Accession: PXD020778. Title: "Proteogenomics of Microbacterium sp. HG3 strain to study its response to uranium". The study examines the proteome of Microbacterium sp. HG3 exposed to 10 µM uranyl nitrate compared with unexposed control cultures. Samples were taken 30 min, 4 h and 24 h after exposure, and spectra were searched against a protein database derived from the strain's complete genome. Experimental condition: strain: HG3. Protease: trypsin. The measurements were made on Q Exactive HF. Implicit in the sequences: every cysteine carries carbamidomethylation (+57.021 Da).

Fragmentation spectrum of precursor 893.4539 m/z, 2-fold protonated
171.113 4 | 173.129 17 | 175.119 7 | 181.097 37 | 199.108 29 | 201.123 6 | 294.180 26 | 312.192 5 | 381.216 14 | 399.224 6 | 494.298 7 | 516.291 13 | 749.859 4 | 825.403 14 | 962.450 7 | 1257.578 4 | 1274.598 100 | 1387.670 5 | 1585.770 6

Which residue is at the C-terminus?
It is arginine (R).

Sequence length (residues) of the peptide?
The peptide is 17 residues long.

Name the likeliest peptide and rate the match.
SIPTLPSGAHGHDNNIR
Conf.: firm

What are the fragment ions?
175.119 y1, 516.291 y4, 825.403 y7, 962.450 y8, 1274.598 y12, 1387.670 y13, 1585.770 y15, 201.123 b2, 399.224 b4, 749.859 b15^2+, 1257.578 y12-NH3, 381.216 b4-H2O, 494.298 b5-H2O, 173.129 a2, 171.113 internal-PT-CO, 181.097 internal-PT-H2O, 199.108 internal-PT, 294.180 internal-IPT-H2O, 312.192 internal-IPT